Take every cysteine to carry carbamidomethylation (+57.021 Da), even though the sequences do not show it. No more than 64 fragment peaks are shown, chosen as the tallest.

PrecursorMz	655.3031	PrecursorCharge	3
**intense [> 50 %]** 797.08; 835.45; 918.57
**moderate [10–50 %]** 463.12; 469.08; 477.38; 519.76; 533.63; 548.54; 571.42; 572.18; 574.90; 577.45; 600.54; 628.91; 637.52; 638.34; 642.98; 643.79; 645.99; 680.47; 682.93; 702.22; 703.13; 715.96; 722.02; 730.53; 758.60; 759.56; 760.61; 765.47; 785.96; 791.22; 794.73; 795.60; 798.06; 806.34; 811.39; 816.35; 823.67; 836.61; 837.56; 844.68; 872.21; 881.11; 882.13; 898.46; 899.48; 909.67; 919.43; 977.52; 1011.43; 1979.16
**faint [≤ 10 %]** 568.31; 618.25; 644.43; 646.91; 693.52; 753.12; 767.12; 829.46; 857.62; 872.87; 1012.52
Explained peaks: 918.57 is y(15)++, 881.11 is b(14)++, 898.46 is y(8), 477.38 is b(7)++, 642.98 is b(10)++, 722.02 is y(12)++, 816.35 is b(6), 899.48 is y(8) M+1, 1011.43 is y(9), 577.45 is b(9)++, 533.63 is b(8)++, 823.67 is b(13)++, 574.90 is y(10)++, 680.47 is y(6), 909.67 is b(15)++ or y(15)-H2O++, 811.39 is y(7), 693.52 is b(11)++, 568.31 is b(9)-H2O++, 767.12 is b(12)++, 1012.52 is y(9) M+1
Interpretation: KYDDMYHLSMTFIDGK
Posterior probability: 0.99
Calculated mass: 1962.8856 Da; Mass error: +1.0 ppm; Share of listed intensity explained: 34%; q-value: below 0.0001; Observed mass: 1962.887 Da

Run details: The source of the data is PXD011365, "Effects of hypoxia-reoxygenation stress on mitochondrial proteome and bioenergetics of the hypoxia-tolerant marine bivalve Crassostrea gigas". Sample species: Magallana gigas. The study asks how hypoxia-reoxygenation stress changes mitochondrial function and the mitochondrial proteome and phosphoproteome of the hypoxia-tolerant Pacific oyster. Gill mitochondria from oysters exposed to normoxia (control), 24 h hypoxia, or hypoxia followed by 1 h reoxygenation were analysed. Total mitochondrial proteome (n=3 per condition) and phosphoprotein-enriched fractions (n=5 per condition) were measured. Sample details: material: gill mitochondria; extract: phosphoprotein-enriched mitochondrial proteins. The protein sample was treated with trypsin for digestion. Expect fragment mass errors of up to 0.5 m/z.